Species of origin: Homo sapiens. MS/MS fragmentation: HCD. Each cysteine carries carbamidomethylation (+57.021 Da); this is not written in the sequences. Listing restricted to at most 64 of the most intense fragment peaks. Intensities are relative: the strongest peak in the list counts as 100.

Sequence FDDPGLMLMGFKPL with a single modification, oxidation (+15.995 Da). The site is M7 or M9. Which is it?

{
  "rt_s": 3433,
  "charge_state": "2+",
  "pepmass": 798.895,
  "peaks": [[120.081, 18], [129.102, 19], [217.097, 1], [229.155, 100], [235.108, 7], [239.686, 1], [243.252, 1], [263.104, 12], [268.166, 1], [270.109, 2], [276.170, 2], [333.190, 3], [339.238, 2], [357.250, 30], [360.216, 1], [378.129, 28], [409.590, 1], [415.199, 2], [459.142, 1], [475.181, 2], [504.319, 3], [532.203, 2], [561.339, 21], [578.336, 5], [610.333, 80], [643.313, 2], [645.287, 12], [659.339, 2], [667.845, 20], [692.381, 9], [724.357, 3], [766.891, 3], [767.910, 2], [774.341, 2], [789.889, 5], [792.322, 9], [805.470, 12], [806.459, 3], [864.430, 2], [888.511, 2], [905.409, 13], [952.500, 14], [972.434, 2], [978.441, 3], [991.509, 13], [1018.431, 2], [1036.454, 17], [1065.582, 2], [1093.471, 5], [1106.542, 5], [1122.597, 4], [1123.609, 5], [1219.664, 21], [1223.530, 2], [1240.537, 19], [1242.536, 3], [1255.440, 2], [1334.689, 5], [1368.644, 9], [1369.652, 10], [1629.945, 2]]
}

The site of modification is M7; the peptide is FDDPGLM[Oxidation]LMGFKPL. M7, not M9, is consistent with y6 at 692.381, y7 at 805.470 and b8 at 905.409.

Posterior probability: 0.99
Annotation:
y2 229.16
y11^2 610.33
y3 357.25
b3 378.13
y11 1219.66
y5 561.34
y12^2 667.85
b11 1240.54
imm. F 120.08
b9 1036.45
y8 952.50
b8 905.41
b6 645.29
b2 263.10
y7 805.47
b12+i 1369.65
b12 1368.64
y6 692.38
b7 792.32
a2 235.11
y11-CH4SO^2 578.34
y12 1334.69
precursor-H2O^2 789.89
b10 1093.47
y10+i 1123.61
y10 1122.60
y4 504.32
internal GFK 333.19
precursor-CH4SO^2 766.89
b5 532.20
internal PGLM[Oxidation] 415.20
y9 1065.58
b9-H2O 1018.43
internal DPG 270.11
b4 475.18
y12-NH3^2 659.34
internal FK 276.17
y3-H2O 339.24
internal PGL 268.17